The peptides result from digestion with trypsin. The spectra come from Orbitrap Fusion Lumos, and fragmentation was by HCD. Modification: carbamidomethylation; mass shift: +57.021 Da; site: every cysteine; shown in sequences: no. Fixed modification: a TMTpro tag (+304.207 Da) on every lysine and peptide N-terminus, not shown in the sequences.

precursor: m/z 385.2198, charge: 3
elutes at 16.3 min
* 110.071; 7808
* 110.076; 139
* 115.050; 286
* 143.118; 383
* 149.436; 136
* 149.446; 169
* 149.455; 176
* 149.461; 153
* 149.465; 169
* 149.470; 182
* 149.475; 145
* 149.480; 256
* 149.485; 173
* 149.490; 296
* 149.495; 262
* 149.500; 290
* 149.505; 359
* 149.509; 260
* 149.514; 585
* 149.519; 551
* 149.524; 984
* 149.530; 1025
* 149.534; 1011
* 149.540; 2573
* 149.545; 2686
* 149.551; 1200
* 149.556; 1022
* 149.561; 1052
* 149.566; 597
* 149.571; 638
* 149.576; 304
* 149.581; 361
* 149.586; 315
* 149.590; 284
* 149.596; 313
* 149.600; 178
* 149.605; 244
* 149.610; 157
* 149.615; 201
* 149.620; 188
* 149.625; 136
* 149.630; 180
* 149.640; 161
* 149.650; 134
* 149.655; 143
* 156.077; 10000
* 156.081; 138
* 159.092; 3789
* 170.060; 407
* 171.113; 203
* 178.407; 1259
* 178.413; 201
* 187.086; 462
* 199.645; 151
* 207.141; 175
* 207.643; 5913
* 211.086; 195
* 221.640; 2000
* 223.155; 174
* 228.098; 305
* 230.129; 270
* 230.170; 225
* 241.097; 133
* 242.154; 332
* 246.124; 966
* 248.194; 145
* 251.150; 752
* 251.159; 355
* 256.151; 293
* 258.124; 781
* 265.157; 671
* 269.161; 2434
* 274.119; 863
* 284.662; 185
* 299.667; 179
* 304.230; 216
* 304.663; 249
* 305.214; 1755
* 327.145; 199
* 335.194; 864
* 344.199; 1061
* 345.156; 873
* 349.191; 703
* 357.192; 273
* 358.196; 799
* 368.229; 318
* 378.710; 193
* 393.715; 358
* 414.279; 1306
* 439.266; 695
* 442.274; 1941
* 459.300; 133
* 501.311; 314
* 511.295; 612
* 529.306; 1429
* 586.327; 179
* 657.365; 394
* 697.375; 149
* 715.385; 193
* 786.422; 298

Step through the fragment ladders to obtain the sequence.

Precursor neutral mass is 1152.638 Da (m/z 385.2198, charge state 3+).

y-ion ladder, read starting at the C-terminus, from H2O plus a proton (19.018):
y1 156.077: +137.059 = H
y2 269.161: +113.084 = L/I
y3 368.229: +99.068 = V
y4 439.266: +71.037 = A
Between the last y ion and the whole peptide (MH+): 714.38 = a gap of unknown composition

The b series goes from the N-terminus, and its starting value is a proton (1.007):
b1 442.274: +441.267 = H with the terminal +304.21
b2 529.306: +87.032 = S
b3 715.385: +186.079 = W
b4 786.422: +71.037 = A
From the last b ion to the whole peptide (MH+ - H2O): 349.21 = a gap of unknown composition

We match the spectrum to HSWAVLH, calculated mass 1152.636 Da. The ladders do not distinguish L from I.

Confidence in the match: 95%
Labelled peaks:
mz,ion
156.077,y(1)+
110.071,H immonium
159.092,W immonium
269.161,y(2)+
221.640,b(1)++
442.274,b(1)+
305.214,whole tag
529.306,b(2)+
414.279,a(1)+
246.124,int(SW-CO)
345.156,int(SWA)
274.119,int(SW)
358.196,b(3)++
258.124,int(WA)
251.150,y(2)-H2O+
349.191,b(3)-H2O++
439.266,y(4)+
265.157,b(2)++
511.295,b(2)-H2O+
143.118,int(AV-CO)
393.715,b(4)++
368.229,y(3)+
501.311,a(2)+
786.422,b(4)+
256.151,b(2)-H2O++
357.192,int(WAV)
230.129,int(WA-CO)
171.113,int(AV)
327.145,int(SWA-H2O)
715.385,b(3)+
697.375,b(3)-H2O+